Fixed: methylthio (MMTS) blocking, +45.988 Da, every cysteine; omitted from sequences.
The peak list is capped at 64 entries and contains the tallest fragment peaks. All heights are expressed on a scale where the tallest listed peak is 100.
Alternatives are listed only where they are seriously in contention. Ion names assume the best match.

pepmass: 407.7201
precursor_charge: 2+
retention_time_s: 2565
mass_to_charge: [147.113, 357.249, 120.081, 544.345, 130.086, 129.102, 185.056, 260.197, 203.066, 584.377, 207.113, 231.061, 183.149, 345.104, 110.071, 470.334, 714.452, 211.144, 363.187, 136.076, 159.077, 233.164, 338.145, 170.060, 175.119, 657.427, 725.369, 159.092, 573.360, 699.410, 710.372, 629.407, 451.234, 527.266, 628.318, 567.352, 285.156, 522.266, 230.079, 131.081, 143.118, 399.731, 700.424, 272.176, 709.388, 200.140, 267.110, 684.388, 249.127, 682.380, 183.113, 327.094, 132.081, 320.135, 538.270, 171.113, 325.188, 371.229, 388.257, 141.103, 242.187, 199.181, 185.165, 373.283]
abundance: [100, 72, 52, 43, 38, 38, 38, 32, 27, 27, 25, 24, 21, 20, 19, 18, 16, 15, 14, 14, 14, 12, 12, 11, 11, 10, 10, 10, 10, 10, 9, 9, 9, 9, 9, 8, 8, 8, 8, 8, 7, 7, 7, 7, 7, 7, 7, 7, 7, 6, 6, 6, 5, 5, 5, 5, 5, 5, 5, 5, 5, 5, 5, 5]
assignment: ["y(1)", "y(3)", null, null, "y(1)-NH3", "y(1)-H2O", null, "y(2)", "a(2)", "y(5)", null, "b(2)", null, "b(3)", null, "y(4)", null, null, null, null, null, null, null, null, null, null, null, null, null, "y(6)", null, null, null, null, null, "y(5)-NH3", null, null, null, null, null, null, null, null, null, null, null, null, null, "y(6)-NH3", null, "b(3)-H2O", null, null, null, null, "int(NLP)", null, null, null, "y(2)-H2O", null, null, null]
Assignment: DDNLPIK 99%
Modifications: none | Theoretical neutral mass: 813.4232 Da | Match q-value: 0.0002 | Source protein: CD2-associated protein (Cd2ap, F1LRS8) | Species: Rattus norvegicus | Precursor neutral mass: 813.426 Da

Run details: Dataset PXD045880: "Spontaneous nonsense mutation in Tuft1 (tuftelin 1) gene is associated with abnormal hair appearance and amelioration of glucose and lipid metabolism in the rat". Organism: Rattus norvegicus. Conditions of this sample: strain: BXH6 recombinant inbred; material: liver; genotype: wild type. Proteins were subjected to digestion with trypsin. For these measurements the instrument was Orbitrap Exploris 480 and fragmentation was done by HCD.